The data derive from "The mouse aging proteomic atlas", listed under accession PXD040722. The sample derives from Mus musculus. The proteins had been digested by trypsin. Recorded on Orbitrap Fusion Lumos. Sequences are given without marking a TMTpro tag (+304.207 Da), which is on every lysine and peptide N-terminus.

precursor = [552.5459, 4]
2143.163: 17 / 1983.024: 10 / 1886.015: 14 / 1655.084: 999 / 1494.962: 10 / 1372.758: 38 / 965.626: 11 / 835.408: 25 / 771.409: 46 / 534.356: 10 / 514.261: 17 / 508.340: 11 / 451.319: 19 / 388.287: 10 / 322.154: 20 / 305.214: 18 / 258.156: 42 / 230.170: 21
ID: LKDYEDLREDM[Oxidation]R - 90%
Modified residues: oxidation on M11
Formula: C82[13C]14H157N21[15N]4O31S
Calculated mass: 2206.1549 Da
Mass error: -0.2 ppm
Share of listed intensity explained: 16%
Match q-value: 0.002
Protein: Laminin subunit gamma-1 (Lamc1, P02468)
Location: 1302-1313
Taxon: Mus musculus
Observed mass: 2206.154 Da
Order taken from the database: L1-D3, Y4-D6, L7-D10, M11-R12
Annotated peaks:
  258.16 y2-CH4SO
  305.21 tag ion
  322.15 y2
  771.41 y6-CH4SO
  835.41 y6
  965.63 b3
  1372.76 b6
  1886.02 b10